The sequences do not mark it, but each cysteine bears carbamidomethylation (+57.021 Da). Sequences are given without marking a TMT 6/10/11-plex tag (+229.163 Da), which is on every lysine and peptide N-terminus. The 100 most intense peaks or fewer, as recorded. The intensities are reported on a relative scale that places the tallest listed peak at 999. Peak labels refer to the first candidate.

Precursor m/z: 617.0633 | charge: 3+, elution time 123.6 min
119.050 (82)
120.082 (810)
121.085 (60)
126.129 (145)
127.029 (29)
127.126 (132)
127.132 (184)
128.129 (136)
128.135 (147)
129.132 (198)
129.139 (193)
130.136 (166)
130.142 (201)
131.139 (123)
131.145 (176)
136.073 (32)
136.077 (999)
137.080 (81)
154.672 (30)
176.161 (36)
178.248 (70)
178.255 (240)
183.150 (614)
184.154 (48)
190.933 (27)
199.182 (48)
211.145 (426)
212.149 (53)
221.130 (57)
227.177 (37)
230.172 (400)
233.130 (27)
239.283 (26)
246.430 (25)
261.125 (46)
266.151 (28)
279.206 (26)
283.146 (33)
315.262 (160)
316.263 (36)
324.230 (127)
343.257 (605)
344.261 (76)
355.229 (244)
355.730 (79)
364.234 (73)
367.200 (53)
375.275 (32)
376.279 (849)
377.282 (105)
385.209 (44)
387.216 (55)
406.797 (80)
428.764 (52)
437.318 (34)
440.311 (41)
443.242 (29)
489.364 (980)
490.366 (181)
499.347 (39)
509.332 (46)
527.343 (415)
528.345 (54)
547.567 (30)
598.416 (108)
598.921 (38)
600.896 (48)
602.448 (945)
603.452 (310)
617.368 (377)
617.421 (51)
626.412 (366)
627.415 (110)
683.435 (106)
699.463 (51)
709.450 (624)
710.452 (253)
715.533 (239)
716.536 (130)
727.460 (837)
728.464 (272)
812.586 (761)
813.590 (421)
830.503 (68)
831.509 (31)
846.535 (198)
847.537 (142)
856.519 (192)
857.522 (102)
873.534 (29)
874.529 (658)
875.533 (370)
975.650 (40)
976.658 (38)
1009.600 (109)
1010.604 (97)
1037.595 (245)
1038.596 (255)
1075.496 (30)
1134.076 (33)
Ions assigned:
- 376.279: y1 +K
- 489.364: y2 +L
- 602.448: y3 +I
- 715.533: y4 +I
- 812.586: y5 +P
- 406.797: y5(2+)
- 975.650: y6 +Y
- 343.257: b1 +L
- 440.311: b2 +P
- 527.343: b3 +S
- 626.412: b4 +V
- 727.460: b5 +T
- 874.529: b6 +F
- 1037.595: b7 +Y
- 509.332: b3-H2O
- 709.450: b5-H2O
- 856.519: b6-H2O
- 315.262: a1
- 499.347: a3
- 598.416: a4
- 699.463: a5
- 846.535: a6
- 1009.600: a7
- 183.150: int PI-CO
- 199.182: int II-CO
- 211.145: int PI
- 227.177: int II
- 233.130: int YP-CO
- 261.125: int YP
- 324.230: int PII
- 385.209: int PSVT
- 437.318: int PIIL
- 120.082: F immonium
- 136.077: Y immonium
- 230.172: intact tag
- 126.129: reporter
- 127.126: reporter
- 127.132: reporter
- 128.129: reporter
- 128.135: reporter
- 129.132: reporter
- 129.139: reporter
- 130.136: reporter
- 130.142: reporter
- 131.139: reporter
- 131.145: reporter
- 121.085: F immonium M+1
- 137.080: Y immonium M+1
- 184.154: int PI-CO M+1
- 212.149: int PI M+1
- 316.263: a1 M+1
- 344.261: b1 M+1
- 377.282: y1 M+1
- 490.366: y2 M+1
- 528.345: b3 M+1
- 603.452: y3 M+1
- 627.415: b4 M+1
- 710.452: b5-H2O M+1
- 716.536: y4 M+1
- 728.464: b5 M+1
- 813.590: y5 M+1
- 847.537: a6 M+1
- 857.522: b6-H2O M+1
- 875.533: b6 M+1
- 976.658: y6 M+1
- 1010.604: a7 M+1
- 1038.596: b7 M+1
Top candidate: LPSVTFYPIILK (99%)
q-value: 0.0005
From protein: Pentapeptide repeat protein (Dhaf_4656, B8FXQ2)
Taxon: Desulfitobacterium hafniense
Neutral mass: 1848.168 Da
Order not shown by the fragments: none

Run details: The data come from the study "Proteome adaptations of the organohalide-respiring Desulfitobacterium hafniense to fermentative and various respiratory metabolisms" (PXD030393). The sample under study is from Desulfitobacterium hafniense DCB-2. The protein sample was treated with trypsin for digestion. These are HCD spectra acquired on Orbitrap Fusion Lumos.